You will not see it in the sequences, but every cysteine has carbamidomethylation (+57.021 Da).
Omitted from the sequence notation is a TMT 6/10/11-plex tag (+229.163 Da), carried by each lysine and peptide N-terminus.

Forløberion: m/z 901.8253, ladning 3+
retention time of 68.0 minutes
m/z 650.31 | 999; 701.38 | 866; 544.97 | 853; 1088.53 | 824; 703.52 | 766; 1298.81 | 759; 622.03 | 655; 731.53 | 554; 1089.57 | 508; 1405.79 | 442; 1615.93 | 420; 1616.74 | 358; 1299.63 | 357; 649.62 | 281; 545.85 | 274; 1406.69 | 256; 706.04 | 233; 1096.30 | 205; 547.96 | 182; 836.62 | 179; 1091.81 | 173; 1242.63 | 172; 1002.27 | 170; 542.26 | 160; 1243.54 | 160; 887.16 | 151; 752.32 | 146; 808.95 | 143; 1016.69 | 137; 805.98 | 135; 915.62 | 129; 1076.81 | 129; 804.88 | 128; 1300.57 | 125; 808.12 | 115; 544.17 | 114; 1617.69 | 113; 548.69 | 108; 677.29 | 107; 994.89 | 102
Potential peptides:
1. GVTTLPPEAFYPIPWQDWK (confidence 90%)
Modifications: only the fixed ones
Calculated monoisotopic mass: 2702.4514 Da
Share of listed intensity explained: 77%
Protein match: Lactosylceramide 4-alpha-galactosyltransferase (A4GALT, Q9NPC4)
Protein positions: 275-293
Precursor neutral mass: 2702.454 Da
Stretches of unproven order: G1-L5, P6-A9, P14-Q16, D17-K19
Interpreted peaks: 544.97 -> y6++, 548.69 -> b9++, 622.03 -> b10++, 650.31 -> y8++, 677.29 -> y3, 701.38 -> b5, 703.52 -> b11++, 731.53 -> y9++, 752.32 -> b12++, 804.88 -> y10++, 808.95 -> b13++, 1002.27 -> y14++, 1088.53 -> y6, 1089.57 -> y6 13C, 1242.63 -> b10, 1243.54 -> b10 13C, 1298.81 -> y8, 1299.63 -> y8 13C, 1405.79 -> b11, 1406.69 -> b11 13C, 1615.93 -> b13, 1616.74 -> b13 13C

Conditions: Taxon: Homo sapiens. Protein digestion was performed with trypsin. Precursors were fragmented using CID; instrument: Orbitrap Fusion. Fragment m/z values are accurate only to about 0.5.